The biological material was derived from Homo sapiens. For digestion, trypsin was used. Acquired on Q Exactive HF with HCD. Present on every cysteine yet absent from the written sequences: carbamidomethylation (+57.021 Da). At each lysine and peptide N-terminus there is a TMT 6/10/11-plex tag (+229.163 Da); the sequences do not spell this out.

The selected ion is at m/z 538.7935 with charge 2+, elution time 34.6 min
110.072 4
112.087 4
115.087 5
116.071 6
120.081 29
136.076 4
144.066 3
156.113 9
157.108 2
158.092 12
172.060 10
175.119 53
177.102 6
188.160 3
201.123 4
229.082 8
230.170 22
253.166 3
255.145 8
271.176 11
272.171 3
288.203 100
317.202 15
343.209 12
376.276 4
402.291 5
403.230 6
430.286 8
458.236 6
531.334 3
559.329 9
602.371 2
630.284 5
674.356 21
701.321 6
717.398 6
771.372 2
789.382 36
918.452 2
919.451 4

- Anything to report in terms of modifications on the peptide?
  No modification to report.

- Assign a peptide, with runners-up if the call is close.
  SLEDDIR
Estimated confidence: 99%

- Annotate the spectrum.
  y(1) +R 175.119 | y(2) +I 288.203 | y(3) +D 403.230 | b(1) +S 317.202 | b(2) +L 430.286 | b(3) +E 559.329 | b(4) +D 674.356 | b(5) +D 789.382 | y(1)-H2O 157.108 | y(1)-NH3 158.092 | y(2)-NH3 271.176 | b(5)-H2O 771.372 | a(2) 402.291 | a(3) 531.334 | imm(R-NH3) 112.087 | whole tag 230.170

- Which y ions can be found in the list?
  y1, y2 and y3.